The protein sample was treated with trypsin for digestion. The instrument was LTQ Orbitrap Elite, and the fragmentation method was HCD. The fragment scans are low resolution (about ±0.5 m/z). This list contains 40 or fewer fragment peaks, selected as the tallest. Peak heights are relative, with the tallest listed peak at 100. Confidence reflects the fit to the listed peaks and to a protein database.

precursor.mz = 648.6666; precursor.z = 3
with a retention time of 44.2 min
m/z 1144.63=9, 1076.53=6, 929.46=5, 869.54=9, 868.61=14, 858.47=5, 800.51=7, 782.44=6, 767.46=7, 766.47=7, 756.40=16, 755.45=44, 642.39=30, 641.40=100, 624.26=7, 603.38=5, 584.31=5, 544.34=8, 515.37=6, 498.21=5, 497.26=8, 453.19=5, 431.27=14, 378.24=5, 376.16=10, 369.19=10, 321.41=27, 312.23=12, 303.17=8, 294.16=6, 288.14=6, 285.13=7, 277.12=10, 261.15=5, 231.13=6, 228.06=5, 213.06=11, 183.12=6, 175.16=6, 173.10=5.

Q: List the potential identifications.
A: ETVGQSVVEM[+15.9949]LNPIQQR (prob. 99%)

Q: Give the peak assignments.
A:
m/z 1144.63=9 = y9, 1076.53=6 = b10, 929.46=5 = b9, 869.54=9 = y7+i, 868.61=14 = y7, 858.47=5 = n/a, 800.51=7 = b8, 782.44=6 = b8-H2O, 767.46=7 = n/a, 766.47=7 = n/a, 756.40=16 = y6+i, 755.45=44 = y6, 642.39=30 = y5+i, 641.40=100 = y5, 624.26=7 = n/a, 603.38=5 = n/a, 584.31=5 = b6-H2O, 544.34=8 = y4, 515.37=6 = b5, 498.21=5 = n/a, 497.26=8 = b5-H2O, 453.19=5 = n/a, 431.27=14 = y3, 378.24=5 = y6²⁺, 376.16=10 = n/a, 369.19=10 = b4-H2O, 321.41=27 = y5²⁺, 312.23=12 = b3-H2O or y5-H2O²⁺, 303.17=8 = y2, 294.16=6 = n/a, 288.14=6 = n/a, 285.13=7 = y2-H2O, 277.12=10 = n/a, 261.15=5 = n/a, 231.13=6 = b2, 228.06=5 = n/a, 213.06=11 = b2-H2O, 183.12=6 = n/a, 175.16=6 = y1, 173.10=5 = n/a.

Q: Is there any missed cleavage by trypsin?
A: None present.

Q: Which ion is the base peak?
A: m/z 641.40 is assigned as y5, that is, the last 5 residues (PIQQR), charge 1+.

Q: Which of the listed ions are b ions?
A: b2, b5, b8, b9 and b10.